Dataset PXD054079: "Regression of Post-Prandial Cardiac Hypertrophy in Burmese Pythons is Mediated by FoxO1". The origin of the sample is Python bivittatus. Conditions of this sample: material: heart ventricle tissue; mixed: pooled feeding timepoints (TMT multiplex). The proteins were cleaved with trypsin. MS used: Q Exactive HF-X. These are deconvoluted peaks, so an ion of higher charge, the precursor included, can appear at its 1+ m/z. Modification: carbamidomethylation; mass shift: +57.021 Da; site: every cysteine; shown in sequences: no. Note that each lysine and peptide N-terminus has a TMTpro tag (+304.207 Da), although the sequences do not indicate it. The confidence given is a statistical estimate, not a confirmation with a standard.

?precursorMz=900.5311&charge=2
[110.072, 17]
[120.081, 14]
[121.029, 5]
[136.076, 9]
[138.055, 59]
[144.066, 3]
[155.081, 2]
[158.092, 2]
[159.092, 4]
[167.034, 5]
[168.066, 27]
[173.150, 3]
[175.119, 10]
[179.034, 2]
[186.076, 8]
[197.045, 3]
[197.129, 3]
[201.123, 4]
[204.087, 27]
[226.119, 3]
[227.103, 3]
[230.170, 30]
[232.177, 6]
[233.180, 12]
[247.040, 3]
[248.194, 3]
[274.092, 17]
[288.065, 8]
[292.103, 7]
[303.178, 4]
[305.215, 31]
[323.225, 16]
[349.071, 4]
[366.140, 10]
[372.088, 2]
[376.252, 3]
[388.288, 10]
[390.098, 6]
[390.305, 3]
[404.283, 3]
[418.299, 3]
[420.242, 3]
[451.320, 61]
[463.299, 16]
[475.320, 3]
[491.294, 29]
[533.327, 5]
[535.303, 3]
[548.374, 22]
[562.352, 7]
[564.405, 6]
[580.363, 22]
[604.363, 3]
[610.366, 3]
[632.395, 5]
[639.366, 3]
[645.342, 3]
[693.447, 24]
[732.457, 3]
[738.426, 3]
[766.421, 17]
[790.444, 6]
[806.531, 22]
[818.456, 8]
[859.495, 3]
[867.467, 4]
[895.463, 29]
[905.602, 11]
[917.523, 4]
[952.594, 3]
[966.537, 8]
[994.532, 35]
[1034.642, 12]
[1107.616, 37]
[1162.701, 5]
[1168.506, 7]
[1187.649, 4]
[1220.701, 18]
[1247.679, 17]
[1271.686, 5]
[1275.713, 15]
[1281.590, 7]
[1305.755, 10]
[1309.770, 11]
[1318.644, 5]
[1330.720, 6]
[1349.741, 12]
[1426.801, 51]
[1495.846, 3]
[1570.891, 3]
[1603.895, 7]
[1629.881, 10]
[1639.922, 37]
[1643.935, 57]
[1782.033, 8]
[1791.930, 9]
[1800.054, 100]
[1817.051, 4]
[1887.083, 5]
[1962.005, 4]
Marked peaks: precursor = 1800.05, y1 = 451.32, b6 = 1107.62, b5 = 994.53, tag ion = 305.22, b1 = 491.29, b4 = 895.46, y3 = 693.45, y2 = 580.36, y4 = 806.53, b7 = 1220.70, b3 = 766.42, a1 = 463.30, imm(F) = 120.08, b8 = 1349.74, y6 = 1034.64, y5 = 905.60, y8 = 1309.77, a5 = 966.54, y2-H2O = 562.35, y7 = 1162.70, imm(W) = 159.09, a4 = 867.47, a3 = 738.43, a2 = 610.37
Peptide call: WFQEVLLEK - 0.99
Mods: only the fixed ones; Precursor error: -0.1 ppm; Intensity explained: 43%; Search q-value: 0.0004; Protein: FAST kinase domain-containing protein 1, mitochondrial (FASTKD1, A0A9F5J1I4); Protein positions: 499-507; Protein's organism: Python bivittatus; Neutral mass: 1799.048 Da; Residues whose order the peaks leave open: none